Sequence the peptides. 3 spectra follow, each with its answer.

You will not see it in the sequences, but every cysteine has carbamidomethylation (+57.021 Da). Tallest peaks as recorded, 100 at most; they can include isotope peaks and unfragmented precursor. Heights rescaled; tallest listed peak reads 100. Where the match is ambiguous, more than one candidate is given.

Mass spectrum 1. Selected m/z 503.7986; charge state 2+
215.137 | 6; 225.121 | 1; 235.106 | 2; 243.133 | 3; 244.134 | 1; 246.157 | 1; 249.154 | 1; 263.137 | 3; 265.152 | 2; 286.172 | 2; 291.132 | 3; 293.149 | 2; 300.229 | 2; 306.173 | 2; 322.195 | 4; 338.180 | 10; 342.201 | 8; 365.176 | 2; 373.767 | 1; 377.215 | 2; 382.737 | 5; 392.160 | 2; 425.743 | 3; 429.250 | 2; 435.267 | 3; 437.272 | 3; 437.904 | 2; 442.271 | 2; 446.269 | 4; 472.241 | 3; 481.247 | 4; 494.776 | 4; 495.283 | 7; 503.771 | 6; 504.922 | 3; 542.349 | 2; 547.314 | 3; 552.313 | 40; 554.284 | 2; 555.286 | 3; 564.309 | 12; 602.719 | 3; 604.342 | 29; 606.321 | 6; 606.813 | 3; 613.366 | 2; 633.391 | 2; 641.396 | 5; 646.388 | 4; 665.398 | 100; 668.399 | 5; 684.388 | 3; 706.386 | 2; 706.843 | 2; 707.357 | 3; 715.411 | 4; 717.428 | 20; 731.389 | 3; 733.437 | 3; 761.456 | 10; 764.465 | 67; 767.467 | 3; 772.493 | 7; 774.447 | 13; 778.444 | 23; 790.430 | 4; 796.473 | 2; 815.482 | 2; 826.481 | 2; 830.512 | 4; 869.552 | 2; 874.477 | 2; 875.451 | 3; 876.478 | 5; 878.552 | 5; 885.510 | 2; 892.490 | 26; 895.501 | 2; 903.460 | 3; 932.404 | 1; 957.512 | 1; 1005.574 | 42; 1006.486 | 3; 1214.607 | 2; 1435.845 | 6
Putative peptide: ELVLK[hydroxyisobutyryl]YR (prob. 90%)
Formula: C47H79N11O13
Bond coverage: 4 of 6
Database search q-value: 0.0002
Order taken from the database: E1-L2, Y6-R7
Ion assignments: a2 at 215.137, b2-H2O at 225.121, b2 at 243.133, y2 at 338.180, b3 at 342.201, y5++ at 382.737, b4-H2O at 437.272, prec-NH3++ at 495.283, y3 at 552.313, y4 at 665.398, y5 at 764.465

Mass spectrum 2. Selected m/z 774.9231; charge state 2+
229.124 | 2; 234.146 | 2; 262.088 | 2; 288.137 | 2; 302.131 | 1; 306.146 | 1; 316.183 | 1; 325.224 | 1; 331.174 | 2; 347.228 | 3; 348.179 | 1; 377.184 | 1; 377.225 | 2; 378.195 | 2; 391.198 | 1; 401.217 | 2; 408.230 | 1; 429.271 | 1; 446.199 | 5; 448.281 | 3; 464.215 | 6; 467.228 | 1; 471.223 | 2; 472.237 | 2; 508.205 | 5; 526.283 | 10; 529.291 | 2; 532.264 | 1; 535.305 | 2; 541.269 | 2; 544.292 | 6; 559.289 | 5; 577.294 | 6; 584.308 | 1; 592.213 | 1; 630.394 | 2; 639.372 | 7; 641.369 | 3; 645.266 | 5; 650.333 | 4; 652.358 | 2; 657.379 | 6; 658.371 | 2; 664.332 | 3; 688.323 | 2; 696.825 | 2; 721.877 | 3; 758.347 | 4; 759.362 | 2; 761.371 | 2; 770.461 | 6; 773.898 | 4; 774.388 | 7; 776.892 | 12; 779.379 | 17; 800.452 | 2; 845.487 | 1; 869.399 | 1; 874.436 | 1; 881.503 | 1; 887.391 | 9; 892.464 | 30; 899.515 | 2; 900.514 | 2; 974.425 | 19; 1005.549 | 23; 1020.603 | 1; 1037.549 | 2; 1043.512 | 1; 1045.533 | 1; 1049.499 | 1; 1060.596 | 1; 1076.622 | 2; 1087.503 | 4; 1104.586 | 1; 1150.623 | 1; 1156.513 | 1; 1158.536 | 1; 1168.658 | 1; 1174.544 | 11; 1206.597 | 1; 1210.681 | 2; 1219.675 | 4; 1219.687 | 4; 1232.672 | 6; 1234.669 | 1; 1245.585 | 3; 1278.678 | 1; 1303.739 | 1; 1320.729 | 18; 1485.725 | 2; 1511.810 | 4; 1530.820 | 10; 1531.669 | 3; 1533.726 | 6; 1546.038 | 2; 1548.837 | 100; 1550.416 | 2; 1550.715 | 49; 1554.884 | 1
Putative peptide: EVTK[hydroxyisobutyryl]LIEDSTLSK (prob. 90%)
Formula: C67H117N15O26
Bond coverage: 10 of 12
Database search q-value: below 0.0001
Taxon: Mus musculus
Order taken from the database: E1-V2, S12-K13
Ion assignments: y2 at 234.146, y3 at 347.228, b6-NH3++ at 377.225, internal TK[hydroxyisobutyryl]L at 429.271, y4 at 448.281, b4-H2O at 526.283, y5 at 535.305, b4 at 544.292, b5-H2O at 639.372, y6 at 650.333, y11-NH3++ at 652.358, b5 at 657.379, y7-H2O at 761.371, b6 at 770.461, y7 at 779.379, y8-H2O at 874.436, b7-H2O at 881.503, y8 at 892.464, b7 at 899.515, y9 at 1005.549, y10 at 1219.675, y11 at 1320.729, prec at 1548.837

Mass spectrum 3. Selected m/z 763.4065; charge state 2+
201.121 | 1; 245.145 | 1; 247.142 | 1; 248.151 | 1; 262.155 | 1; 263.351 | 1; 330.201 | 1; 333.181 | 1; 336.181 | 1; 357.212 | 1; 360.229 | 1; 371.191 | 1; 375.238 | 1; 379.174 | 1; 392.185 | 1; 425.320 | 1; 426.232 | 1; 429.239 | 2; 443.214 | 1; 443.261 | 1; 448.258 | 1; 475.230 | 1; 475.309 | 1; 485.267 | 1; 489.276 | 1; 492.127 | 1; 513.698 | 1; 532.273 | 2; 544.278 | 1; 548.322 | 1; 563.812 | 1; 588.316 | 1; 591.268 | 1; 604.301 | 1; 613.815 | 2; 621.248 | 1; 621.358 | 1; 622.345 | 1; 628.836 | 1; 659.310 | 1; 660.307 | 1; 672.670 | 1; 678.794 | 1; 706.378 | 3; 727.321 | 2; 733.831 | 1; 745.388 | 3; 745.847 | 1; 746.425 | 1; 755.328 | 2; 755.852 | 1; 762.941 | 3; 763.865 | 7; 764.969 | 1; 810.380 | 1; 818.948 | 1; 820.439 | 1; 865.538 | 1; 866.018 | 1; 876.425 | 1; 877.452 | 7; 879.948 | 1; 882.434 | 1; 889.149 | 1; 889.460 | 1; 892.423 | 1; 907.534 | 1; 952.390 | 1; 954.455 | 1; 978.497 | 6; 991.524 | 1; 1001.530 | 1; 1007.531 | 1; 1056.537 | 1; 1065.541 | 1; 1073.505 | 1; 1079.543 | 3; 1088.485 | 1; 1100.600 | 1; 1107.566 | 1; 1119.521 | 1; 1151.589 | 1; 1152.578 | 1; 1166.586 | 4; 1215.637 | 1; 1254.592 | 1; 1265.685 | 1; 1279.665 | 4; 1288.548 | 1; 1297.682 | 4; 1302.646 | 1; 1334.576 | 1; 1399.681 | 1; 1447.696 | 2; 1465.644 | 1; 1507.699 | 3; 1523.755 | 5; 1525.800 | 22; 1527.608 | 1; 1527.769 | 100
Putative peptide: VFLSTTGGAW[Dioxidation]VISR (prob. 85%)
Formula: C69H108N18O21
Bond coverage: 8 of 13
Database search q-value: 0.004
Taxon: Mus musculus
Order taken from the database: V1-F2, G8-V11, S13-R14
Ion assignments: b2 at 247.142, y2 at 262.155, b3 at 360.229, y3 at 375.238, b7 at 706.378, b8-H2O at 745.388, y7 at 820.439, y8 at 877.452, y9 at 978.497, y10 at 1079.543, b11 at 1151.589, y11 at 1166.586, y12 at 1279.665, prec at 1525.800

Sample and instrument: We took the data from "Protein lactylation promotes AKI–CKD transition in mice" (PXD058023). organism=Mus musculus. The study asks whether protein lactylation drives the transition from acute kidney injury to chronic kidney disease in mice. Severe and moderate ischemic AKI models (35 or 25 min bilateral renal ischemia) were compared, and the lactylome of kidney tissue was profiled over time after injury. Proteins were cut into peptides with trypsin. The experiment used timsTOF Pro as its mass spectrometer. Fragment peaks have been charge-reduced to 1+ wherever their charge could be determined.